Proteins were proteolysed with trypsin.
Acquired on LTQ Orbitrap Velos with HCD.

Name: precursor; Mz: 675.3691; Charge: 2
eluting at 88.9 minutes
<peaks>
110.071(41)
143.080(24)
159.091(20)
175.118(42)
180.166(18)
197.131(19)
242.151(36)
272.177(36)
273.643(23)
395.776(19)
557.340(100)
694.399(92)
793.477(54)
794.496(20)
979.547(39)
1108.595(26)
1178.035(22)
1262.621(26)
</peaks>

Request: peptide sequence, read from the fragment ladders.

Precursor m/z 675.3691, charge 2+, neutral mass 1348.724 Da.

The y ions, taken from the C-terminus, build up from water plus a proton (19.018):
y1 175.118: +156.100 = R
y 557.340: +382.222 = residues left unassigned
y 694.399: +137.059 = H
y 793.477: +99.078 = V
y 979.547: +186.070 = W
y 1108.595: +129.048 = E
Going from the last y ion to the whole peptide (MH+): 241.14 = a mass that would fit L/I + Q

The b series is read from the N-terminus and starts from a proton (1.007):
b2 143.080: +142.073 = a mass that would fit A + A
b3 242.151: +99.071 = V

Reading, N- to C-terminus: {142.073}VEWVH{382.222}R (unresolved stretches are given as masses).

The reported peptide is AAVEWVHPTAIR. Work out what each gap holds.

142.073 = AA (calculated 142.074)
382.222 = PTAI (calculated 382.222)
Whole peptide: calculated 1348.725 Da, measured 1348.724.

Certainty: firm, 99%
Fragment annotation: {"175.118": "y1", "557.340": "y5", "694.399": "y6", "793.477": "y7", "979.547": "y8", "1108.595": "y9", "143.080": "b2", "242.151": "b3", "110.071": "imm(H)", "159.091": "imm(W)"}